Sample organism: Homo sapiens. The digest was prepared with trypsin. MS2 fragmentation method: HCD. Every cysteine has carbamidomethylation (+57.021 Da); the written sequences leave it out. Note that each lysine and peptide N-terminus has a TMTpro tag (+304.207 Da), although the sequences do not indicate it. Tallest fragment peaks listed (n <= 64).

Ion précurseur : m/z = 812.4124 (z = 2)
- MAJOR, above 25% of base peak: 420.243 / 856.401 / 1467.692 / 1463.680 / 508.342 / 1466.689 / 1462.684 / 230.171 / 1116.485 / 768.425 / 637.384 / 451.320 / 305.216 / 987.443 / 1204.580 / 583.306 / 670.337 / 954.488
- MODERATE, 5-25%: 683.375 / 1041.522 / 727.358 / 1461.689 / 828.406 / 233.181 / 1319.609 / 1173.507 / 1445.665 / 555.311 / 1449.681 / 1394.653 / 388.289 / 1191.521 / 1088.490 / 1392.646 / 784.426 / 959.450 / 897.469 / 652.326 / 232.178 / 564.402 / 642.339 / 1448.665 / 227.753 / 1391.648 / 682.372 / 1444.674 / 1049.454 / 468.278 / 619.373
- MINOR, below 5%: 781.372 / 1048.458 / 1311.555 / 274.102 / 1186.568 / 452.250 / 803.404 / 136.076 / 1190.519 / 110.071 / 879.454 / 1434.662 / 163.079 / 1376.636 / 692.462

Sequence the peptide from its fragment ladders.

The precursor at m/z 812.4124, charge 2+, has a neutral mass of 1622.810 Da.

y ladder from the C-terminus, baseline water + proton = 19.018:
y1 451.320: +432.302 = K(+304.21)
y2 508.342: +57.022 = G
y3 637.384: +129.042 = E
y4 768.425: +131.041 = M
y5 897.469: +129.044 = E
y6 954.488: +57.019 = G
y7 1041.522: +87.034 = S
y8 1204.580: +163.058 = Y
Difference between MH+ and the last y ion: 419.24 = D with the terminal +304.21

b-ion ladder, read starting at the N-terminus, from a single proton (1.007):
b1 420.243: +419.236 = D with the terminal +304.21
b2 583.306: +163.063 = Y
b3 670.337: +87.031 = S
b4 727.358: +57.021 = G
b5 856.401: +129.043 = E
b6 987.443: +131.042 = M
b7 1116.485: +129.042 = E
b8 1173.507: +57.022 = G
Last b ion to MH+ minus water: 432.30 = K(+304.21)

The matching peptide is DYSGEMEGK; 1622.811 Da is its calculated mass.

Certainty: near certain, 99%
Annotation: 451.320 (y1) | 508.342 (y2) | 637.384 (y3) | 768.425 (y4) | 897.469 (y5) | 954.488 (y6) | 1041.522 (y7) | 1204.580 (y8) | 420.243 (b1) | 583.306 (b2) | 670.337 (b3) | 727.358 (b4) | 856.401 (b5) | 987.443 (b6) | 1116.485 (b7) | 1173.507 (b8) | 619.373 (y3-H2O) | 879.454 (y5-H2O) | 1186.568 (y8-H2O) | 652.326 (b3-H2O) | 555.311 (a2) | 642.339 (a3) | 828.406 (a5) | 959.450 (a6) | 1088.490 (a7) | 803.404 (prec-H2O²⁺) | 274.102 (int SGE) | 136.076 (imm Y) | 305.216 (tag ion)